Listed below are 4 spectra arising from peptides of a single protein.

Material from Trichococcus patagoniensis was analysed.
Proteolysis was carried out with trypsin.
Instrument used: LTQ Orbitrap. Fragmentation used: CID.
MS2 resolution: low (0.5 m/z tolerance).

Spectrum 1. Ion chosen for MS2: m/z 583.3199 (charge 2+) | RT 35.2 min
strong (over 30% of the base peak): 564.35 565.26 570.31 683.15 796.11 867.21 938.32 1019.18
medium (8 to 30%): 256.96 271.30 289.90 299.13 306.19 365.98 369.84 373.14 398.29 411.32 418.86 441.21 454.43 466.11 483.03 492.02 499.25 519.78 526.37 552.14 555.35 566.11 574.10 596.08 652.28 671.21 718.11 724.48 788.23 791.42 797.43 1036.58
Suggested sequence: INAALIEM[Oxidation]FK 99%
Peak annotations: 441.21 [y3]; 570.31 [y4]; 683.15 [y5]; 796.11 [y6]; 867.21 [y7]; 938.32 [y8]; 299.13 [b3]; 369.84 [b4]; 483.03 [b5]; 596.08 [b6]; 1019.18 [b9]; 552.14 [y4-H2O]; 466.11 [b5-NH3]; 574.10 [p-H2O(2+)]

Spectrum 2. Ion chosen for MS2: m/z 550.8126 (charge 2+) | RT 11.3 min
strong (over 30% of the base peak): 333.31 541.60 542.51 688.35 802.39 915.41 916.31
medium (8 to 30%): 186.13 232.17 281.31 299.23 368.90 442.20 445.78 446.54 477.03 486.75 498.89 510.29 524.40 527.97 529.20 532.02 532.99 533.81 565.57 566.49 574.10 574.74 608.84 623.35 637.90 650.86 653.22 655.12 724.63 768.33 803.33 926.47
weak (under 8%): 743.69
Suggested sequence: GKLNNQITGR 99%
Peak annotations: 232.17 [y2]; 333.31 [y3]; 574.10 [y5]; 688.35 [y6]; 802.39 [y7]; 915.41 [y8]; 186.13 [b2]; 299.23 [b3]; 768.33 [b7]; 926.47 [b9]; 281.31 [b3-H2O]; 510.29 [b5-NH3]; 541.60 [p-H2O(2+)]; 803.33 [y7 M+1]; 916.31 [y8 M+1]

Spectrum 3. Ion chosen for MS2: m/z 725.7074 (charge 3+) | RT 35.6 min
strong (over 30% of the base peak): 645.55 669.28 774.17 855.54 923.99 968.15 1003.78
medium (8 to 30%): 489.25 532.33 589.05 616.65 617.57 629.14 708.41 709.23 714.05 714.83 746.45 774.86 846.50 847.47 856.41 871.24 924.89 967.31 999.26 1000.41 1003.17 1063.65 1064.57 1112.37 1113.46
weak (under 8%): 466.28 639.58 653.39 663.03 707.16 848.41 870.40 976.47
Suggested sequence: GIASHYLQELSETEQSVKR 99%
Peak annotations: 489.25 [y4]; 746.45 [y6]; 847.47 [y7]; 976.47 [y8]; 532.33 [y9(2+)]; 589.05 [y10(2+)]; 653.39 [y11(2+)]; 774.17 [y13(2+)]; 855.54 [y14(2+)]; 923.99 [y15(2+)]; 967.31 [y16(2+)]; 645.55 [y16(3+)]; 1003.17 [y17(2+)]; 669.28 [y17(3+)]; 466.28 [b5]; 629.14 [b6]; 870.40 [b8]; 999.26 [b9]; 1112.37 [b10]; 708.41 [y12-H2O(2+)]; 846.50 [y14-H2O(2+)]; 848.41 [y7 M+1]; 1000.41 [b9 M+1]; 1113.46 [b10 M+1]

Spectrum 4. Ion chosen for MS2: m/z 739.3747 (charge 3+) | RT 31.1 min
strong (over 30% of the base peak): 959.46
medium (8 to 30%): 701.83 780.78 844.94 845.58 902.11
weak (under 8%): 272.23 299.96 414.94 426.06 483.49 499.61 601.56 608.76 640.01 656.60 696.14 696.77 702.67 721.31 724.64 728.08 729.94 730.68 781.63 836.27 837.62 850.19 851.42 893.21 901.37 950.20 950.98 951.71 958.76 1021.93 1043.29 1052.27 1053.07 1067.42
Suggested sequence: LWDIETNEHLDKDIYRR 99%
Peak annotations: 780.78 [y12(2+)]; 844.94 [y13(2+)]; 901.37 [y14(2+)]; 959.46 [y15(2+)]; 1052.27 [y16(2+)]; 701.83 [y16(3+)]; 950.20 [y15-H2O(2+)]; 272.23 [a2]

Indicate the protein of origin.
Phosphoribosylaminoimidazole-succinocarboxamide synthase (purC, A0A2T5IIL1).

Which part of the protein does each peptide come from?
GKLNNQITGR (47-56), GIASHYLQELSETEQSVKR (65-83), INAALIEMFK (158-167), LWDIETNEHLDKDIYRR (201-217).

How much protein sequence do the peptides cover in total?
That is 56 of 236 residues, so 24%.